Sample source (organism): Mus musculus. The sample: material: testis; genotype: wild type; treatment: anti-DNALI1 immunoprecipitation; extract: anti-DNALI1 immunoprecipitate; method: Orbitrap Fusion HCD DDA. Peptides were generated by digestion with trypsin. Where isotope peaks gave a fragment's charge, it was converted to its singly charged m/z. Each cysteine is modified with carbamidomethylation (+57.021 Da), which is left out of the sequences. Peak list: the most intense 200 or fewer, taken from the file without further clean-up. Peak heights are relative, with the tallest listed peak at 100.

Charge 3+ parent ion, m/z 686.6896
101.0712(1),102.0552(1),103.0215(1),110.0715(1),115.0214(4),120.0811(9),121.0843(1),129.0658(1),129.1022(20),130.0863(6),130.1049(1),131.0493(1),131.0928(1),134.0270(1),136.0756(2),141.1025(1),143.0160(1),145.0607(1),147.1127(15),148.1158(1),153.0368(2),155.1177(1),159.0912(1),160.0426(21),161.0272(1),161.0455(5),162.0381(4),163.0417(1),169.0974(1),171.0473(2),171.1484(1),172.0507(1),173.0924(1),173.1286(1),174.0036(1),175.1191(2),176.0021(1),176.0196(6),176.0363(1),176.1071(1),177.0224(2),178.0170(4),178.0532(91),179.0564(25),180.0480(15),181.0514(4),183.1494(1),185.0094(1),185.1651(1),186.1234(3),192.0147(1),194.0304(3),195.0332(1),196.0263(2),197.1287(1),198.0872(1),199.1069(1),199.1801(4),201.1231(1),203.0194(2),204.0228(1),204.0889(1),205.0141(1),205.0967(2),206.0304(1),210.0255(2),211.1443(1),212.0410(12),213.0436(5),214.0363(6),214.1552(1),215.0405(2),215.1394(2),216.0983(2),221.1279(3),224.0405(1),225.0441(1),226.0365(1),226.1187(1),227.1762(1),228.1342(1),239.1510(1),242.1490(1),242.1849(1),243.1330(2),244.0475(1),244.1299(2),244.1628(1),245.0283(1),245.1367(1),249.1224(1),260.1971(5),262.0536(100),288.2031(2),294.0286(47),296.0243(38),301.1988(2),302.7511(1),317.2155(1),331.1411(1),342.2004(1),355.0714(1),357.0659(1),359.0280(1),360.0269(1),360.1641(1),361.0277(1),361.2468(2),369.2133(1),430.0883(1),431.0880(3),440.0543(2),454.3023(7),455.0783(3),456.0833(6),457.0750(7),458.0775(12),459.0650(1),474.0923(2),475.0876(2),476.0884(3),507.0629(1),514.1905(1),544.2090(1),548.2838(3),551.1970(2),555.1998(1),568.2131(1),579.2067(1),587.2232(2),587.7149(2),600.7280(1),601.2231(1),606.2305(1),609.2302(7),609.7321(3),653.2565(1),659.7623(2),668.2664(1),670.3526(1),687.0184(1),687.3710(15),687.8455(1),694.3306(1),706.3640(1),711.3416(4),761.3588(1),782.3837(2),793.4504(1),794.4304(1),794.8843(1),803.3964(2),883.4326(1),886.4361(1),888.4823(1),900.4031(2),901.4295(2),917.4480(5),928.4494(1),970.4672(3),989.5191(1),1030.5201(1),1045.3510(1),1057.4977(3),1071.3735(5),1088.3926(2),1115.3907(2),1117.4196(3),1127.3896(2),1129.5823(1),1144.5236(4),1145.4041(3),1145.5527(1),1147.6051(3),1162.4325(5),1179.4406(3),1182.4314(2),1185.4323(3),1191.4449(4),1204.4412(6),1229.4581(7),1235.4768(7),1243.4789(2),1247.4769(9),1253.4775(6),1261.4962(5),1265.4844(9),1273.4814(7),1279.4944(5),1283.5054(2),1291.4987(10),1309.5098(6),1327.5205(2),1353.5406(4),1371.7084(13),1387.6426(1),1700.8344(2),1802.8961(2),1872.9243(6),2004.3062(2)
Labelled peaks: 175.1191 y1; 288.2031 y2; 548.2838 y4; 711.3416 y5; 782.3837 y6; 883.4326 y7; 970.4672 y8; 1057.4977 y9; 1144.5236 y10; 1387.6426 y12; 694.3306 y12 2+; 1700.8344 y15; 1872.9243 y17; 186.1234 b2; 928.4494 y17-NH3 2+; 169.0974 b2-NH3; 239.1510 b3-H2O; 120.0811 b3-H2O 2+; 102.0552 imm. E; 136.0756 imm. Y
Top candidate: GKATLTVDKSSSTAYMELR
Estimated confidence: 75%
Neutral mass: 2057.047 Da